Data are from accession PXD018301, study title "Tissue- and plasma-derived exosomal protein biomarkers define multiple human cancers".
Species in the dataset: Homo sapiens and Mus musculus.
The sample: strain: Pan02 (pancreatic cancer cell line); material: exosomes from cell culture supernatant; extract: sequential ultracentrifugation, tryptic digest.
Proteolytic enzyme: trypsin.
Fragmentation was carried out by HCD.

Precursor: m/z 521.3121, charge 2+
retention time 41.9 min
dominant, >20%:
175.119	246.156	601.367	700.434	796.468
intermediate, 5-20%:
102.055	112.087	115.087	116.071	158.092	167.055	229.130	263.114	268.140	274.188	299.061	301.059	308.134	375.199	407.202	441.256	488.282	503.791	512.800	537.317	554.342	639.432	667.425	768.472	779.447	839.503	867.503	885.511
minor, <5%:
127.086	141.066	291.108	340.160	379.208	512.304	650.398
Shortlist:
* (cam)-QRVLLEAR - 70%
Ions assigned: 102.055 imm. E, 112.087 imm. R-NH3, 158.092 a1, 175.119 y1, 229.130 y2-NH3, 246.156 y2, 375.199 y3, 441.256 b3, 488.282 y4, 512.304 parent-H2O++, 512.800 parent-NH3++, 537.317 b4-NH3, 554.342 b4, 601.367 y5, 639.432 a5, 650.398 b5-NH3, 667.425 b5, 700.434 y6, 768.472 a6, 779.447 b6-NH3, 796.468 b6, 839.503 y7-NH3, 867.503 b7